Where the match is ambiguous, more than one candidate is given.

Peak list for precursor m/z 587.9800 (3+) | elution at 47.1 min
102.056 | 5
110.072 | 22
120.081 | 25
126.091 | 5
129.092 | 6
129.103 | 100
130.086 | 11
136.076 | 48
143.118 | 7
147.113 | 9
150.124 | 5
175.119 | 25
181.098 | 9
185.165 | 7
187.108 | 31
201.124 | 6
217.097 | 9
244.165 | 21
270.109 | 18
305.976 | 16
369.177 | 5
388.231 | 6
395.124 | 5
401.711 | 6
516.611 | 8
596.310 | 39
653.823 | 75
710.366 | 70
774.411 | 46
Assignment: DVKIDLFEREEVGGR
Estimated probability: 0.90
Mods: none
Chemical formula: C76H124N22O26
Calculated monoisotopic mass: 1760.9057 Da
Error: +7.1 ppm
Matched intensity: 52%
Bonds covered: 7 of 14
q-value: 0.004
Taxon: Homo sapiens
Order taken from the database: D1-V2, L6-E8, R9-E11, V12-G14
Ion assignments:
102.06: imm E
120.08: imm F
175.12: y1
187.11: a2
388.23: y4
401.71: y7^2
516.61: y13^3
596.31: y10^2
653.82: y11^2
710.37: y12^2
774.41: y13^2

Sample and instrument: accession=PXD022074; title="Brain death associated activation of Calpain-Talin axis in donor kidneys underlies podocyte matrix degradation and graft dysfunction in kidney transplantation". The specimen is from Homo sapiens. Conditions of this sample: run type: fraction series; material: kidney cortex biopsy, pooled; fraction: gel slice 13. The digesting enzyme was trypsin. Note that the instrument was Q Exactive HF.